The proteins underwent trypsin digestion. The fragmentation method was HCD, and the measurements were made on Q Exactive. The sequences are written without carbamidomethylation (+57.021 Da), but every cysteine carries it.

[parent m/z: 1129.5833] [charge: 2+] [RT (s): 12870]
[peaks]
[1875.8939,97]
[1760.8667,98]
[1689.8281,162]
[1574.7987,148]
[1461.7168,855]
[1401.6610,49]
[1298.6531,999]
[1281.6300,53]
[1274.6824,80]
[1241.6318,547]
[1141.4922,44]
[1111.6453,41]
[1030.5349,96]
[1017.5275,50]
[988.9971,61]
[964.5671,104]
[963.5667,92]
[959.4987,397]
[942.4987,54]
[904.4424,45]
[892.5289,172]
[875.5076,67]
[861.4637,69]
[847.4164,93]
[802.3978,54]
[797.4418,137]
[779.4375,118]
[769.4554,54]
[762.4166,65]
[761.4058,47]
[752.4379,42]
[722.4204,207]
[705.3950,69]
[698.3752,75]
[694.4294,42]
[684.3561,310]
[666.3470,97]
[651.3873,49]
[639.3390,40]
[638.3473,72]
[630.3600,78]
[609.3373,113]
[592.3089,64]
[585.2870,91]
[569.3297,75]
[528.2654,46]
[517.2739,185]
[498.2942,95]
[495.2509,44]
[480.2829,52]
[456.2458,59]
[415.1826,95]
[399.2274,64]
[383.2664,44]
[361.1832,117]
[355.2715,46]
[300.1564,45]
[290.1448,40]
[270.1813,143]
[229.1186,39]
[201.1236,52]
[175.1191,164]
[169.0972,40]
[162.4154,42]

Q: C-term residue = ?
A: Arginine [R].

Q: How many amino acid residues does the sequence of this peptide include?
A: The peptide is 22 residues long.

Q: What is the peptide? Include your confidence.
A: {"VGLLDADIYGPNAPTMLGVADR": 0.99}

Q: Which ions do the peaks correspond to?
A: 1298.65 is y13+, 1461.72 is y14+, 1241.63 is y12+, 959.50 is y9+, 684.36 is b7+, 517.27 is y5+, 175.12 is y1+, 1689.83 is y16+, 1574.80 is y15+, 270.18 is b3+, 797.44 is b8+, 779.44 is b8-H2O+, 361.18 is y3+, 1760.87 is y17+, 1875.89 is y18+, 666.35 is b7-H2O+, 1030.53 is y10+, 498.29 is b5+, 415.18 is int LDAD, 630.36 is y6+, 569.33 is b6+, 399.23 is int GLLD, 942.50 is b9-H2O+, 480.28 is b5-H2O+, 201.12 is int LD-CO, 1017.53 is b10+, 355.27 is a4+, 300.16 is int LDA, 383.27 is b4+, 169.10 is int AP, 290.14 is y2+, 229.12 is int LD

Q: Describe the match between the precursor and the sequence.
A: The theoretical value, m/z 1129.5779, yields a relative error of +4.8 ppm.